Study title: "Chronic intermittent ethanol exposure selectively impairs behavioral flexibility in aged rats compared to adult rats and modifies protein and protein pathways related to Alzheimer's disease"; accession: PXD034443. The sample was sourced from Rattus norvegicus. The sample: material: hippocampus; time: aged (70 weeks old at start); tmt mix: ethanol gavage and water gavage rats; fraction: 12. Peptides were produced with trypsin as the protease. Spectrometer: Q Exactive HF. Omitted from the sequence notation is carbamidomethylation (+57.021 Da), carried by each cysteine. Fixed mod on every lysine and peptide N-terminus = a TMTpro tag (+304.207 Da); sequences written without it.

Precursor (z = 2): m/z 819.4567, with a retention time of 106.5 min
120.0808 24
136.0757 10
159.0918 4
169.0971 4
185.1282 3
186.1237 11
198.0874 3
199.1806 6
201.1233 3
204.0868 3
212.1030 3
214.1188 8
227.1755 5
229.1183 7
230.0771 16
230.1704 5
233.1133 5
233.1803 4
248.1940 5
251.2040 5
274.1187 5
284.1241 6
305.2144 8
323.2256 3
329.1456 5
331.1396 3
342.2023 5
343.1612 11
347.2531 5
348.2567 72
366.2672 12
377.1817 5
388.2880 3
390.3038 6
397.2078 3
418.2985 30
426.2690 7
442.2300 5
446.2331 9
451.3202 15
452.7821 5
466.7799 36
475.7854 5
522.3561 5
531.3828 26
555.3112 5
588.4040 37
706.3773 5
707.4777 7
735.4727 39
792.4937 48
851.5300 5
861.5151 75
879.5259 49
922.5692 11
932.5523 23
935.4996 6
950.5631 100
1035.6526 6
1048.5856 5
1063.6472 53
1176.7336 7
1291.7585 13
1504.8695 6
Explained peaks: y2+ +VD 233.1133, b1+ +L 418.2985, b2+ +L 531.3828, b3+ +G 588.4040, b4+ +F 735.4727, b5+ +G 792.4937, b6+ +S 879.5259, b7+ +A 950.5631, b8+ +L 1063.6472, b9+ +L 1176.7336, b10+ +D 1291.7585, b12+ +NV 1504.8695, y3-H2O+ 329.1456, b6-H2O+ 861.5151, b7-H2O+ 932.5523, a1+ 390.3038, a4+ 707.4777, a6+ 851.5300, a7+ 922.5692, a8+ 1035.6526, internal AL 185.1282, internal NV-CO 186.1237, internal LL-CO 199.1806, internal LD-CO 201.1233, internal NV 214.1188, internal LL 227.1755, internal LD 229.1183, internal DN 230.0771, internal LLD 342.2023, internal LDN 343.1612, internal LDNV 442.2300, imm(F) 120.0808, tag ion 305.2144
Candidate: LLGFGSALLDNVD
Probability correct: 0.99
Elemental formula: C68[13C]7H121N15[15N]2O23 | Calculated monoisotopic mass: 1636.8997 Da | Bonds covered: 12 of 12 | Species: Rattus norvegicus